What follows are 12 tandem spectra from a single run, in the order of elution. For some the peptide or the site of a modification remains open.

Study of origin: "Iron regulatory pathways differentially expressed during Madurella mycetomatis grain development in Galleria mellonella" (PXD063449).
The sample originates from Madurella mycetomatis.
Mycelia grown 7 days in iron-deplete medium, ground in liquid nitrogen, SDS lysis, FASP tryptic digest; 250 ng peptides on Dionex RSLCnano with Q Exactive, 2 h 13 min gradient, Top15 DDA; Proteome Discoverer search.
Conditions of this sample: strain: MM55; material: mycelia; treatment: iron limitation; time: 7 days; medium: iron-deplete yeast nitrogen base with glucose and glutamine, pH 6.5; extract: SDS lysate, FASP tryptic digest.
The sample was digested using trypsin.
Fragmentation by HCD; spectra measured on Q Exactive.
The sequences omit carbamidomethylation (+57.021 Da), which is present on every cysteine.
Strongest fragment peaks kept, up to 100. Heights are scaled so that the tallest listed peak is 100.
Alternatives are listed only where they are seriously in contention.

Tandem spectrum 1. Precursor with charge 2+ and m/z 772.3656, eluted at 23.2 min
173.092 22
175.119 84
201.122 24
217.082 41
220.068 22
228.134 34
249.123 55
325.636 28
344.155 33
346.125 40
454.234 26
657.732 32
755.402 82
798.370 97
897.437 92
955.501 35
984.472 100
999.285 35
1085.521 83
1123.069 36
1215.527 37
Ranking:
1. LSEETSVSSNYTAR (90%)
Monoisotopic mass: 1542.7162 Da
Precursor error: +0.3 ppm
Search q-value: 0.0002
Measured neutral mass: 1542.717 Da
Cleavage: one end was not made by the enzyme
Order taken from the database: L1-S2, S8-A13
Identified fragments:
mz,ion
173.092,internal TA
175.119,y1
201.122,b2
217.082,internal SE
346.125,internal SEE
798.370,y7
897.437,y8
984.472,y9
1085.521,y10

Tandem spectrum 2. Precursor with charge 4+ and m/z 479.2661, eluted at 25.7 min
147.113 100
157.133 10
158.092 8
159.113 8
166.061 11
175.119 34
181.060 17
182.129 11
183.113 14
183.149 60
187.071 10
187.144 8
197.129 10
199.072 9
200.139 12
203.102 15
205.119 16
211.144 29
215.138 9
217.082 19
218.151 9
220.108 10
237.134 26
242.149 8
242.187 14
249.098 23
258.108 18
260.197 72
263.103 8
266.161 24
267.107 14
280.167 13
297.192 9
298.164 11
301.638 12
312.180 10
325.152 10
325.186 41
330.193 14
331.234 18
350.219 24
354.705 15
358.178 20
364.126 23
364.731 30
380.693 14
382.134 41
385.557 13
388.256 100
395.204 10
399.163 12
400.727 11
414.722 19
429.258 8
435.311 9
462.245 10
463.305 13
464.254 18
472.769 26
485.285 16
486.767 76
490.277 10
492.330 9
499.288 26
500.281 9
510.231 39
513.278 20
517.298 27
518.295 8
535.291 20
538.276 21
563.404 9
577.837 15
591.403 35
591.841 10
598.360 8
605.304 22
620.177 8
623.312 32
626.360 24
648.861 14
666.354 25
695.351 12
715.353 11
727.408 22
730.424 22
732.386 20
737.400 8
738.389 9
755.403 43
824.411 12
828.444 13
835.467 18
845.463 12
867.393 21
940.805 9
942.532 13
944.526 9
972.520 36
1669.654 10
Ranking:
1. DEHKIIVHPLNTEGALK (99%)
Monoisotopic mass: 1913.0371 Da
Precursor error: -0.9 ppm
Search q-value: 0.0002
Measured neutral mass: 1913.035 Da
Cleavage: one end was not made by the enzyme
Order taken from the database: D1-H3, I6-V7
Identified fragments:
mz,ion
147.113,y1
183.149,internal PL-CO
187.071,internal EG
211.144,internal PL
217.082,a2
237.134,internal VH
242.149,internal GAL
242.187,y2-H2O
249.098,internal EH-H2O
258.108,internal EGA
260.197,y2
266.161,internal HK
267.107,internal EH
325.186,internal PLN
331.234,y3
350.219,internal IVH
358.178,y7-NH3(2+)
364.126,b3-H2O
382.134,b3
388.256,y4
395.204,internal EHK
414.722,y8-NH3(2+)
462.245,internal HPLN
463.305,internal IIVH
486.767,b8(2+)
492.330,internal HKII
499.288,y5-H2O
510.231,b4
517.298,y5
535.291,b9(2+)
591.841,b10(2+)
605.304,b5-H2O
623.312,b5
648.861,b11(2+)
715.353,y7-NH3
732.386,y7
828.444,y8-NH3
835.467,b7
845.463,y8
942.532,y9
944.526,a8
972.520,b8

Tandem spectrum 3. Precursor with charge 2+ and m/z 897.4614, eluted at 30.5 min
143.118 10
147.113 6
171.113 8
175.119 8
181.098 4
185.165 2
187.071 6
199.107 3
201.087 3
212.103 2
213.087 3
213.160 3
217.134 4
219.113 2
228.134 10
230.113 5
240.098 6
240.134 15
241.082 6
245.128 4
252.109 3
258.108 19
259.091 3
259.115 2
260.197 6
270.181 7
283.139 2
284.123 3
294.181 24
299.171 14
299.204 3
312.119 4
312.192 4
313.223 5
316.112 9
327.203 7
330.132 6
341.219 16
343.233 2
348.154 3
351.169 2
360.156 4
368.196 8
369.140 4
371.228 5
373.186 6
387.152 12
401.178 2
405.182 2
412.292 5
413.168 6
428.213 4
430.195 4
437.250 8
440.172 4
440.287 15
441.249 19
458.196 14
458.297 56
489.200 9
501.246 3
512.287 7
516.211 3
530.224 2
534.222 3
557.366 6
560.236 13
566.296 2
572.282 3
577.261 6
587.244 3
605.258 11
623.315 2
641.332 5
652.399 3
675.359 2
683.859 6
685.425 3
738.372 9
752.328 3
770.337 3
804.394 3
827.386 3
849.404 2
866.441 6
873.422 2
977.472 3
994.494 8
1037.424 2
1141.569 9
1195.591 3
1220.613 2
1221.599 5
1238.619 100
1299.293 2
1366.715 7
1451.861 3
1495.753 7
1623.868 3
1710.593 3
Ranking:
1. AVQEKPFQQATEYVR (99%)
Monoisotopic mass: 1792.9108 Da
Precursor error: -1.4 ppm
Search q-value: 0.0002
Measured neutral mass: 1792.908 Da
Cleavage: one end was not made by the enzyme
Order taken from the database: A1-V2, A10-T11, Y13-V14
Identified fragments:
mz,ion
143.118,a2
171.113,b2
175.119,y1
299.171,b3
373.186,internal PFQ
428.213,b4
430.195,internal QATE
437.250,y3
501.246,internal PFQQ
566.296,y4
572.282,internal PFQQA
683.859,y11(2+)
738.372,y6
849.404,y7-NH3
866.441,y7
977.472,y8-NH3
994.494,y8
1141.569,y9
1220.613,y10-H2O
1221.599,y10-NH3
1238.619,y10
1366.715,y11
1495.753,y12

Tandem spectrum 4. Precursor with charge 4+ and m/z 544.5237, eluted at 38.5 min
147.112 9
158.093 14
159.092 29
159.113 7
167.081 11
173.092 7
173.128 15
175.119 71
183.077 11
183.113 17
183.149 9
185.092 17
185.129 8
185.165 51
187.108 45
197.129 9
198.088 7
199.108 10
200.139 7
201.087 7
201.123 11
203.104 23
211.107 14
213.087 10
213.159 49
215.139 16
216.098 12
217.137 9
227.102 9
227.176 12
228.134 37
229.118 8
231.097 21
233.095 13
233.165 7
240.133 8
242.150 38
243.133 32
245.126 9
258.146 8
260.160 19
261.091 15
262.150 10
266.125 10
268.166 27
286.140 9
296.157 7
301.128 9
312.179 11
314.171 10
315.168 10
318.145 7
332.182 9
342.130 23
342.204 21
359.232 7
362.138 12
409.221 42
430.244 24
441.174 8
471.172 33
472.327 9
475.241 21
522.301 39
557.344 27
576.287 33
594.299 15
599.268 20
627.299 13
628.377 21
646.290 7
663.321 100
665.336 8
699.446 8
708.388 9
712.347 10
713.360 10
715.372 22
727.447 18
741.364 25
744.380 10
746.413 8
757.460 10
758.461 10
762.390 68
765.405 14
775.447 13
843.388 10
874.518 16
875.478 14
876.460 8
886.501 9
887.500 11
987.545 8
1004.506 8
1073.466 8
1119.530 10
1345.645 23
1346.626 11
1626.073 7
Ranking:
1. INTEMIKPEDEIVSTYHR (99%)
Monoisotopic mass: 2174.0678 Da
Precursor error: -1.0 ppm
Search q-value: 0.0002
Measured neutral mass: 2174.066 Da
Cleavage: one end was not made by the enzyme
Order taken from the database: I1-N2, T3-K7, P8-E9
Identified fragments:
mz,ion
158.093,y1-NH3
175.119,y1
200.139,a2
211.107,b2-NH3
228.134,b2
312.179,y2
342.130,internal PED
342.204,internal EIV
362.138,internal TEM
471.172,internal PEDE
475.241,y3
576.287,y4
646.290,y5-NH3
663.321,y5
744.380,y6-H2O
762.390,y6
875.478,y7
1004.506,y8
1119.530,y9
1345.645,y11

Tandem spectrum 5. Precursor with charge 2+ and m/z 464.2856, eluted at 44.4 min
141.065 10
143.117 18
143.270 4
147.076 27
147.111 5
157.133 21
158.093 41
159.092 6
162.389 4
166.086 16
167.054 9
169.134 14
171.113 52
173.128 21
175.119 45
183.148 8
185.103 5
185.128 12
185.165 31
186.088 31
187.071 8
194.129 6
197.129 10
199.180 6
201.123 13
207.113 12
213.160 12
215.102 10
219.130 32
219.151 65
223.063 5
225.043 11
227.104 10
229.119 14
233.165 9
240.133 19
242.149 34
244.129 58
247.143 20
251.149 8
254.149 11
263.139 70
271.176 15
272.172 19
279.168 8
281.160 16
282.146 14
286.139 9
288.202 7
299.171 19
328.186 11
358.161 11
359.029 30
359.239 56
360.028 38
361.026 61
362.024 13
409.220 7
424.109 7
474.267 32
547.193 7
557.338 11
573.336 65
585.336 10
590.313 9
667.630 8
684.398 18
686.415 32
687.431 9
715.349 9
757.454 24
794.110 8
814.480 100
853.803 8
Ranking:
1. IGALVDALR (99%)
Monoisotopic mass: 926.5549 Da
Precursor error: +1.9 ppm
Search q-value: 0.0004
Measured neutral mass: 926.557 Da
Cleavage: one end was not made by the enzyme
Order taken from the database: none
Identified fragments:
mz,ion
143.117,a2
158.093,y1-NH3
171.113,b2
175.119,y1
242.149,b3
271.176,y2-NH3
286.139,internal VDA
288.202,y2
328.186,internal LVD
359.239,y3
474.267,y4
573.336,y5
686.415,y6
757.454,y7
814.480,y8

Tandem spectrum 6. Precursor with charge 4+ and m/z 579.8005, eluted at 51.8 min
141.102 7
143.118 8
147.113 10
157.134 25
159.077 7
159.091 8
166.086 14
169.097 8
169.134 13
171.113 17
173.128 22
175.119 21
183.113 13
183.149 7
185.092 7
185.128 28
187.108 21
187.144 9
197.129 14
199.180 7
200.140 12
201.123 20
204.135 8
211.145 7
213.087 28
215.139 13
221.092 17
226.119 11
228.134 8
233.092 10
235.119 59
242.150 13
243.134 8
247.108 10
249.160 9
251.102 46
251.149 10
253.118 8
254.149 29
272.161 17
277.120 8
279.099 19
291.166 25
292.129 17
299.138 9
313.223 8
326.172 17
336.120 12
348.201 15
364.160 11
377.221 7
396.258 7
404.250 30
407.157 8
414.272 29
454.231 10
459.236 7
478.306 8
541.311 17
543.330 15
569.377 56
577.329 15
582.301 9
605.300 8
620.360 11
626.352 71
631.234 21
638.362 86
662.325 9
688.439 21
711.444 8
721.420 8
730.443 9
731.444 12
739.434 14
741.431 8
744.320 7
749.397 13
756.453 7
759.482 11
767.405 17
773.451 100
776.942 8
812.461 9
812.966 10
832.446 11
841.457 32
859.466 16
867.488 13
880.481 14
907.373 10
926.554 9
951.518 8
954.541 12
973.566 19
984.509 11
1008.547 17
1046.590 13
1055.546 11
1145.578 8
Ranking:
1. KATLPDLQYDYGALEPHISGK (99%)
Monoisotopic mass: 2315.1798 Da
Precursor error: -3.0 ppm
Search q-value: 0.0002
Measured neutral mass: 2315.173 Da
Cleavage: one end was not made by the enzyme
Order taken from the database: K1-A2, T3-L4, P5-D6, Y9-D10
Identified fragments:
mz,ion
147.113,y1
183.113,b2-NH3
187.108,y2-NH3
200.140,b2
204.135,y2
242.150,internal GAL
291.166,y3
292.129,internal YGA
326.172,internal LPD
336.120,internal DYG
348.201,internal PHI
364.160,internal EPH
396.258,b4-H2O
404.250,y4
407.157,internal QYD
414.272,b4
454.231,internal PDLQ
541.311,y5
626.352,b6
638.362,y6
711.444,a7
721.420,b7-H2O
739.434,b7
749.397,y7-H2O
767.405,y7
867.488,b8
880.481,y8
951.518,y9
1008.547,y10
1145.578,b10

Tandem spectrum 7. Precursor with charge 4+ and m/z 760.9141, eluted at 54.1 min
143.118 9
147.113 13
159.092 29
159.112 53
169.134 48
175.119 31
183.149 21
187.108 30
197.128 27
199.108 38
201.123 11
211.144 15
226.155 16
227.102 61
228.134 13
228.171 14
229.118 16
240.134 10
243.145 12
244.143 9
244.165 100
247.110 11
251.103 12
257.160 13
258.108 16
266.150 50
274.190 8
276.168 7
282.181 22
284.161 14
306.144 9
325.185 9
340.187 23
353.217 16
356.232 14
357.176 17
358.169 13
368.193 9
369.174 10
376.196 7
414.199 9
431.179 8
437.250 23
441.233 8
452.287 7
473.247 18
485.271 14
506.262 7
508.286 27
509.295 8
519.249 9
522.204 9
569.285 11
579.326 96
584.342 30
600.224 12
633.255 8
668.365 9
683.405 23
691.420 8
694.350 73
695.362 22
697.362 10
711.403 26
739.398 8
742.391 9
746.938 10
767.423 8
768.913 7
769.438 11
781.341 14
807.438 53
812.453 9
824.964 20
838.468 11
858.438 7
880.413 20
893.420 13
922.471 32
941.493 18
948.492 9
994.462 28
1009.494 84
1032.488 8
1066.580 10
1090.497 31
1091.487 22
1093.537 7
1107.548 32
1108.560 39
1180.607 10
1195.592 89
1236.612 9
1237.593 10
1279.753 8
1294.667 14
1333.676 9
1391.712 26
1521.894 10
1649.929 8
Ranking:
1. VKQEVVEEKPLAAVQPVSVSDLDAAYVR selected as M+1 (99%)
Monoisotopic mass: 3038.6288 Da
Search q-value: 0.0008
Measured neutral mass: 3039.627 Da (M+1 peak)
Order taken from the database: V1-K2, K9-A13, V14-Q15
Identified fragments:
mz,ion
175.119,y1
211.144,b2-NH3
228.171,b2
257.160,y2-NH3
258.108,internal DAA
274.190,y2
282.181,internal PLA
284.161,b5-NH3(2+)
306.144,internal AAY
325.185,internal VQP
353.217,internal PLAA
356.232,b3
357.176,internal QEV
431.179,internal SDLD
437.250,y3
452.287,internal PLAAV
485.271,b4
508.286,y4
579.326,y5
584.342,b5
683.405,b6
694.350,y6
711.403,b13(2+)
807.438,y7
812.453,b7
824.964,b15(2+)
922.471,y8
941.493,b8
1009.494,y9
1108.560,y10
1195.592,y11
1294.667,y12
1391.712,y13

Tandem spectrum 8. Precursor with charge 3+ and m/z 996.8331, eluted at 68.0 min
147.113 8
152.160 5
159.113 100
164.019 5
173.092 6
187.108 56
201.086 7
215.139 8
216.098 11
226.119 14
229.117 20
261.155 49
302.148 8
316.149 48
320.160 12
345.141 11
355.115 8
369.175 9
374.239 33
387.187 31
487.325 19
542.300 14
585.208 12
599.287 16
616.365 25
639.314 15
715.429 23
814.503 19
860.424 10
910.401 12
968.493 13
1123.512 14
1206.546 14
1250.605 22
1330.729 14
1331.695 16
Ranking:
1. SVEAFTLETGHCPNLTASQEVVEIINK selected as M+2 (85%)
Monoisotopic mass: 2985.4754 Da
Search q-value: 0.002
Measured neutral mass: 2987.477 Da (M+2 peak)
Order taken from the database: S1-V2, F5-L15, T16-E20
Identified fragments:
mz,ion
147.113,y1
159.113,a2
173.092,internal TA
187.108,b2
201.086,internal EA
215.139,internal TL
216.098,internal SQ
229.117,internal VE
261.155,y2
302.148,internal AFT-H2O
316.149,b3
320.160,internal AFT
345.141,internal SQE
355.115,internal GHC
369.175,b4-H2O
374.239,y3
387.187,b4
487.325,y4
616.365,y5
715.429,y6
814.503,y7
1330.729,y12

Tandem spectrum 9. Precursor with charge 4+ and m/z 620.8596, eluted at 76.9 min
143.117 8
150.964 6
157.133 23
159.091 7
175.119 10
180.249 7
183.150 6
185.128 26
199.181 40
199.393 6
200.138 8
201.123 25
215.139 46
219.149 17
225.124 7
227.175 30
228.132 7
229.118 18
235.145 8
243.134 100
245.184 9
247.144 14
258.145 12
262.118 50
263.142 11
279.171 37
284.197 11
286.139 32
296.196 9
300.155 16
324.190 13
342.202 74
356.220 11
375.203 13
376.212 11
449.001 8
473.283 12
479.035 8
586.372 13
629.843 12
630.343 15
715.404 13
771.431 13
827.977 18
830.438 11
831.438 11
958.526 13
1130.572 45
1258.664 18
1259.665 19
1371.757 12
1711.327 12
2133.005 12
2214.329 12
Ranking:
1. IAIDGLLELGILKGDKDEILANR selected as M+1 (98%)
Monoisotopic mass: 2478.4057 Da
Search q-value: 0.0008
Measured neutral mass: 2479.409 Da (M+1 peak)
Order taken from the database: I1-A2, I3-E8, G10-I11, G14-D15, L20-N22
Identified fragments:
mz,ion
157.133,a2
175.119,y1
185.128,b2
284.197,internal GLL
286.139,internal IDG
300.155,internal AID
356.220,internal LLE
473.283,y4
586.372,y5
629.843,y11(2+)
630.343,y11(2+) M+1
715.404,y6
771.431,y14(2+)
827.977,y15(2+)
830.438,y7
831.438,y7 M+1
958.526,y8
1130.572,y10
1258.664,y11
1259.665,y11 M+1
1371.757,y12

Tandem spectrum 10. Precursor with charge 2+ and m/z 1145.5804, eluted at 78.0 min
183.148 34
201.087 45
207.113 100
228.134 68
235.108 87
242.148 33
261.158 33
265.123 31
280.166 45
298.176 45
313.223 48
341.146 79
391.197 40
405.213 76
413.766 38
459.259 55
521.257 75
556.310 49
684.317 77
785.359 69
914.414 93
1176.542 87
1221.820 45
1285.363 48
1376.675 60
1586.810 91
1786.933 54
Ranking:
1. YAIGVAEPLSIYVETYGTSEK (90%)
Monoisotopic mass: 2289.1416 Da
Precursor error: +2.0 ppm
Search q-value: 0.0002
Measured neutral mass: 2289.146 Da
Cleavage: one end was not made by the enzyme
Order taken from the database: Y1-A2, I3-G4, V5-E7, P8-L9, S10-I11, Y12-V13, G17-K21
Identified fragments:
mz,ion
201.087,internal AE
207.113,a2
228.134,internal GVA
235.108,b2
280.166,internal PLS-H2O
298.176,internal PLS
405.213,b4
521.257,y5
684.317,y6
785.359,y7
914.414,y8
1176.542,y10
1376.675,y12
1586.810,y14

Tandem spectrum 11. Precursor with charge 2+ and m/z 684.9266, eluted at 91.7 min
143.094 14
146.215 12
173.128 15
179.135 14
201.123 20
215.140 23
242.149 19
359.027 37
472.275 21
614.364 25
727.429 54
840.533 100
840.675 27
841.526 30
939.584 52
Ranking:
1. KVSLADLIVLAGVA (60%)
Measured neutral mass: 1367.839 Da
Identified fragments:
mz,ion
173.128,internal SL-CO
201.123,internal SL
242.149,internal LAG
727.429,b7
840.533,b8
939.584,b9

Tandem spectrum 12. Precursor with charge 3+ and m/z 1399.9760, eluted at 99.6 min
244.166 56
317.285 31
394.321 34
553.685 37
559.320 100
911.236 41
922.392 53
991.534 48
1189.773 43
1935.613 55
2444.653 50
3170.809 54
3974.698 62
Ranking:
1. YGTIPDEGTWNLSQDAALVYYCDNETVEGVEFPAFPK selected as M+2 (55%)
Measured neutral mass: 4196.906 Da (M+2 peak)
Identified fragments:
mz,ion
244.166,y2
559.320,y5
991.534,y9